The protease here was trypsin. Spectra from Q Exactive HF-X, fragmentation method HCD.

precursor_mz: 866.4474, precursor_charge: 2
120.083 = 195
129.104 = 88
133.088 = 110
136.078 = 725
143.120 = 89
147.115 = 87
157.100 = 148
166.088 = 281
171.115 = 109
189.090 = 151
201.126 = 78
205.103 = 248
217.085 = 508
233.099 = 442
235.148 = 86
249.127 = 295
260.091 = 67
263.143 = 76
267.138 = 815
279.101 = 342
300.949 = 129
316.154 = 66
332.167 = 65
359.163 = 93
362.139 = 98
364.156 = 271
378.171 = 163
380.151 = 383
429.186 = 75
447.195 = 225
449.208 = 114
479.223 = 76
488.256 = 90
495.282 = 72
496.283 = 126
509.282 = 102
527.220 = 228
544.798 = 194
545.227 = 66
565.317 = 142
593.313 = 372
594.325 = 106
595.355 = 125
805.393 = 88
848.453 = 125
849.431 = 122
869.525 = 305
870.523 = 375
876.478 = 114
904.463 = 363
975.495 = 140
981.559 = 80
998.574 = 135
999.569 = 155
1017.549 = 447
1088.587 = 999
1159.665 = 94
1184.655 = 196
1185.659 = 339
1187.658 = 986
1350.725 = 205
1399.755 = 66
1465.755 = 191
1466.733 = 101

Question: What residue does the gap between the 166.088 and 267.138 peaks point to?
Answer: Gap of 101.050 observed, consistent with residue mass 101.048 for threonine (T).

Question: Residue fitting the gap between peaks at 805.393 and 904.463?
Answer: That is a gap of 99.070, so it matches valine (V) (residue mass 99.068).

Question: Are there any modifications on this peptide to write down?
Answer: No, none.

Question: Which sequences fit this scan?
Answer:
1. LDINHPDVIAVYDTF | 99%

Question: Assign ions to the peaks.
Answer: 166.088 y1 +F, 267.138 y2 +T, 545.227 y4 +YD, 593.313 b5, 805.393 b7 +PD, 904.463 b8 +V, 1017.549 b9 +I, 509.282 b9++, 1088.587 b10 +A, 544.798 b10++, 1187.658 b11 +V, 1350.725 b12 +Y, 1465.755 b13 +D, 249.127 y2-H2O, 364.156 y3-H2O, 527.220 y4-H2O, 201.126 a2, 565.317 a5, 1159.665 a11, 143.120 int. AV-CO, 171.115 int. AV, 189.090 int. DT-CO, 217.085 int. DT, 235.148 int. VY-CO, 263.143 int. VY, 279.101 int. YD, 362.139 int. YDT-H2O, 378.171 int. VYD, 380.151 int. YDT, 449.208 int. AVYD, 479.223 int. VYDT, 496.283 int. PDVIA, 595.355 int. PDVIAV, 120.083 F immonium, 136.078 Y immonium